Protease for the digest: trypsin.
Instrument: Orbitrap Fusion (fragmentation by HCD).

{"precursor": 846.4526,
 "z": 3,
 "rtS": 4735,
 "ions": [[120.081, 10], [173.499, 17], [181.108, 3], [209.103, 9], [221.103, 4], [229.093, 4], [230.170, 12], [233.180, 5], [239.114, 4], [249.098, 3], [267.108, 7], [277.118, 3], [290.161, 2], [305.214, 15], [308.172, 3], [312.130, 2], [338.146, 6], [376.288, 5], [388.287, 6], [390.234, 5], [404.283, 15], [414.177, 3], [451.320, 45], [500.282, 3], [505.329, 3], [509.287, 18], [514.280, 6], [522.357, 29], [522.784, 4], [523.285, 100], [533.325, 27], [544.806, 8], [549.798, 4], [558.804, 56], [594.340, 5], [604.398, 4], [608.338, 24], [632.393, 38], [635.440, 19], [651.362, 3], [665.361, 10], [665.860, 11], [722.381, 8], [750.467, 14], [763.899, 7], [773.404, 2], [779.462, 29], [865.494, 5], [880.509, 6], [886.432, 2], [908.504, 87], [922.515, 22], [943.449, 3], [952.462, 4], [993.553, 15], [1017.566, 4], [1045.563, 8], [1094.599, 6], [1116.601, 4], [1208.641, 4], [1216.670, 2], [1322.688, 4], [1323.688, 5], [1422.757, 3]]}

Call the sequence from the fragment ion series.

With m/z 846.4526 and charge 3+, the precursor has a neutral mass of 2536.336 Da.

y-ion series, C-terminus onward, starting at 19.018 (water plus a proton):
y1 451.320: +432.302 = K(+304.21)
y2 522.357: +71.037 = A
y3 635.440: +113.083 = L/I
y4 750.467: +115.027 = D
y5 865.494: +115.027 = D
y6 922.515: +57.021 = G
y7 993.553: +71.038 = A
y8 1094.599: +101.046 = T
y9 1208.641: +114.042 = N
y10 1322.688: +114.047 = N
From the last y ion up to MH+: 1214.66 = a gap of unknown composition

b ladder as read from the N-terminus, with a proton (1.007) as the base:
b1 404.283: +403.276 = V with the terminal +304.21
b2 533.325: +129.042 = E
b3 632.393: +99.068 = V
b4 779.462: +147.069 = F
b5 908.504: +129.042 = E
b6 1045.563: +137.059 = H
b7 1116.601: +71.038 = A

Joining the ladders at b 1116.601 and y 1322.688: 99.06 = V

For the matched peptide, [TMTpro]-VEVFEHAVNNTAGDDLAK[TMTpro], the calculated mass is 2536.342 Da. Note that the steps do not separate L from I.

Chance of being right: 99%
Interpreted peaks: 120.081 (imm(F)), 181.108 (internal-HA-CO), 209.103 (internal-HA), 229.093 (internal-NN), 239.114 (internal-EH-CO), 249.098 (internal-EH-H2O), 267.108 (internal-EH), 277.118 (internal-FE), 305.214 (intact tag), 308.172 (internal-HAV), 338.146 (internal-EHA), 376.288 (a1), 404.283 (b1), 414.177 (internal-FEH), 451.320 (y1), 505.329 (a2), 514.280 (b6-H2O^2), 522.357 (y2), 523.285 (b6^2), 533.325 (b2), 549.798 (b7-H2O^2), 558.804 (b7^2), 604.398 (a3), 608.338 (b8^2), 632.393 (b3), 635.440 (y3), 665.361 (b9^2), 665.860 (b9^2 isotope), 722.381 (b10^2), 750.467 (y4), 763.899 (b11-H2O^2), 779.462 (b4), 865.494 (y5), 880.509 (a5), 908.504 (b5), 922.515 (y6), 943.449 (b15-NH3^2), 993.553 (y7), 1017.566 (a6), 1045.563 (b6), 1094.599 (y8), 1116.601 (b7), 1208.641 (y9), 1322.688 (y10), 1323.688 (y10 isotope)